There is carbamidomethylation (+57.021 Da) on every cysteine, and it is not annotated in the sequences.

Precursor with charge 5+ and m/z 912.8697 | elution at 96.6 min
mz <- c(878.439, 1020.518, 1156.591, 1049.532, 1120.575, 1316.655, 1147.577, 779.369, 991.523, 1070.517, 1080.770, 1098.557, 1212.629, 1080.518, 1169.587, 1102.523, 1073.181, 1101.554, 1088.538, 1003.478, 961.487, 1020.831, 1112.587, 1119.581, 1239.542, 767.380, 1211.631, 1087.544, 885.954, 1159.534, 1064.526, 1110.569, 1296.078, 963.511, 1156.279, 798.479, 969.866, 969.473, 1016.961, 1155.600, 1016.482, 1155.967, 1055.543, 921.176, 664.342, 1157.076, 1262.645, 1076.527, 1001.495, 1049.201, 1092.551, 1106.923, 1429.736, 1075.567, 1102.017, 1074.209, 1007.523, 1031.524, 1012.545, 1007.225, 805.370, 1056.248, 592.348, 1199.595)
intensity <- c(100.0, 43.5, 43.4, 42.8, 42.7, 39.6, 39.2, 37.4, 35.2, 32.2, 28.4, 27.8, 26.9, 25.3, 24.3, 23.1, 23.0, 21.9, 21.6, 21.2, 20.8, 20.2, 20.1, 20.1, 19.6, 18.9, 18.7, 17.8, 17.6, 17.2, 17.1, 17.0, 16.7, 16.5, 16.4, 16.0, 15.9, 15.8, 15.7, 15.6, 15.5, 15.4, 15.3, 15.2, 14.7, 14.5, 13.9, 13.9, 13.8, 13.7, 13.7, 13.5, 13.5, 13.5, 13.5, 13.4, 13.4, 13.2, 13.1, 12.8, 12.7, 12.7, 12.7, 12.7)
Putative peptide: none found

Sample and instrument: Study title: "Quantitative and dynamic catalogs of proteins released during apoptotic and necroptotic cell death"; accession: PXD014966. The sample originates from Homo sapiens. Conditions of this sample: time: 3 h; method: label-free. Digested with trypsin. Tandem mass spectra were obtained by HCD.